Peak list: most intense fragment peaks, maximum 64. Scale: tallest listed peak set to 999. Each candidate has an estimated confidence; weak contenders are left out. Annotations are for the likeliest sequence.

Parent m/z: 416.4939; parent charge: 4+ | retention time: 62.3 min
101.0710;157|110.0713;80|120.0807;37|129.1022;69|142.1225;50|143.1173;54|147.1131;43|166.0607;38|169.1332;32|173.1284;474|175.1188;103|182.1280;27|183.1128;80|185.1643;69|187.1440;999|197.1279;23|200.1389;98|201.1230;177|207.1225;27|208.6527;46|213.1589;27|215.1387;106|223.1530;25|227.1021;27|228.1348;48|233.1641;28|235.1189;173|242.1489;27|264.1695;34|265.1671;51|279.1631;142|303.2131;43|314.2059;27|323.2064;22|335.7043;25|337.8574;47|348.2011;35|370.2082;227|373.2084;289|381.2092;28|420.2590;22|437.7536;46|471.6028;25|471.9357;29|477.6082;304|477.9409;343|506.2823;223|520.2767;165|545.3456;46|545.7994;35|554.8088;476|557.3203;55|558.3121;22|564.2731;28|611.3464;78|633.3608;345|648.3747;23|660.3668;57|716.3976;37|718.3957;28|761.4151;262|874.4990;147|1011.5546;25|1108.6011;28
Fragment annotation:
y1 +R	175.12
y2 +K	303.21
y3++ +I	208.65
y4 +E	545.35
y5 +D	660.37
y6 +T	761.42
y6++	381.21
y7 +I	874.50
y7++	437.75
y8 +H	1011.55
y8++	506.28
y8+++	337.86
y9 +P	1108.60
y9++	554.81
y9+++	370.21
y10++ +I	611.35
b2 +TI	215.14
y3-NH3++	200.14
y4-H2O++	264.17
y9-H2O++	545.80
y12-NH3++	716.40
b2-H2O	197.13
a2	187.14
internal-VI-CO	185.16
internal-PH-CO	207.12
internal-VI	213.16
internal-QV	228.13
internal-PH	235.12
internal-IQ	242.15
internal-IPH	348.20
internal-PHITD	564.27
imm Q	101.07
imm H	110.07
Proposed sequence: TIQVIPHITDEIKR
Confidence: 0.99
Runners-up: none close
PTMs: none
Chemical formula: C74H127N21O22
Share of listed intensity explained: 56%
Bond coverage: 11 of 13
Residues whose order the peaks leave open: T1-I2, Q3-V4

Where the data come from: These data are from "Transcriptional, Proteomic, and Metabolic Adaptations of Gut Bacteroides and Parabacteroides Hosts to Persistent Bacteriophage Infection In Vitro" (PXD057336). Digestion protease: trypsin. Fragment spectra were generated by HCD and measured on Orbitrap Exploris 480.